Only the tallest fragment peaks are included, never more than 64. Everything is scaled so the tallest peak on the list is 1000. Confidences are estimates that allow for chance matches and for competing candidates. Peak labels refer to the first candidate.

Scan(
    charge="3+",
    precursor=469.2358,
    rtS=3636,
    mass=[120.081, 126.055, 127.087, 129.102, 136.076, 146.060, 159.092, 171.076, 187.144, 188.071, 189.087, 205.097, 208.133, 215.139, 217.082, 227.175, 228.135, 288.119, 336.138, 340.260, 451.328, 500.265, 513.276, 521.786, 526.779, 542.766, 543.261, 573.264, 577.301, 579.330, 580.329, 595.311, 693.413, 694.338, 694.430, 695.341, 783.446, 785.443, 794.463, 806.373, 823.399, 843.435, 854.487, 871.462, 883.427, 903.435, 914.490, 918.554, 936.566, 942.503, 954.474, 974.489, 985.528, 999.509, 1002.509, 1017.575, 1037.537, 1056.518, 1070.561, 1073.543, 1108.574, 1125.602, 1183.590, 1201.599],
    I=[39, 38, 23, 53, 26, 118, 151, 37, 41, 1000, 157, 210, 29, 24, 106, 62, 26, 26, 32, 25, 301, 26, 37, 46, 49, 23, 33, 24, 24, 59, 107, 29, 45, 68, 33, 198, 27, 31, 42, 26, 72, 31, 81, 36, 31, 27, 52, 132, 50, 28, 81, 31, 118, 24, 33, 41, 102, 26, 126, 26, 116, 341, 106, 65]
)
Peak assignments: y1 +W = 205.10; y2 +M = 336.14; y10^2 = 595.31; b2 +SE = 217.08; b3 +A = 288.12; b5 +ER = 573.26; b8 +KAV = 871.46; b9^2 +Q = 500.27; b10 +A = 1070.56; b11 +M = 1201.60; b10-H2O^2 = 526.78; b11-H2O = 1183.59; a2 = 189.09; Imm-W = 159.09
Peptide candidates:
1. SEAERKAVQAMW - 99%
Precursor mass error: +2.5 ppm | Cleavages seen: 7 of 11 | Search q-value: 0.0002 | From protein: Cytoglobin (CYGB, Q8WWM9) | Position in protein: 20-31 | Taxon: Homo sapiens

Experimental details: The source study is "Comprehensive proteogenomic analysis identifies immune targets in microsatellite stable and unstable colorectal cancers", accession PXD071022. Origin (species): Homo sapiens. Conditions of this sample: material: primary tumor tissue (colon); clinical group: colorectal signet ring cell carcinoma; extract: HLA class I peptides (W6/32 immunoprecipitation). The samples were not digested with a protease. The instrument used was Orbitrap Ascend.